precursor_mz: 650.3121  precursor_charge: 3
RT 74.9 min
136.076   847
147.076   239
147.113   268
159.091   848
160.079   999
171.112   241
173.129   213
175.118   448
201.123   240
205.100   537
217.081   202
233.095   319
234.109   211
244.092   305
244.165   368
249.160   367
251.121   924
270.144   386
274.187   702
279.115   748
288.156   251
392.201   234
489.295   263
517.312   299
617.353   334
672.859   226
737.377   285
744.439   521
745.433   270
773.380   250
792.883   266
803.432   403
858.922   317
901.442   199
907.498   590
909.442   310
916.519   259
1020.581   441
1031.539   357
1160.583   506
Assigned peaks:
147.113  y1 +K
489.295  y3 +WR
617.353  y4 +Q
803.432  y5 +W
916.519  y6 +L
1031.539  y7 +D
1160.583  y8 +Q(+0.98)
672.859  y10^2 +AI
737.377  y11^2 +E
858.922  y13^2 +DQ
909.442  y14^2 +T
233.095  b2 +MT
792.883  y12-NH3^2
205.100  a2
159.091  imm(W)
Top hit: MTDQEAIQ(+0.98)DLWQWRK
Probability: 0.99
Next best: nothing close
Modifications: deamidation on Q8
Molecular formula: C86H129N23O27S
Theoretical neutral mass: 1947.9149 Da
Intensity explained: 34%
Species: Homo sapiens
Neutral mass: 1947.914 Da
Order taken from the database: D3-Q4, A6-I7, W13-R14

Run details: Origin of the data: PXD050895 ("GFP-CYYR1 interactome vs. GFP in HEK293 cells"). Organism of origin: Homo sapiens. Peptides were generated by digestion with trypsin. Setup: Q Exactive HF-X, HCD.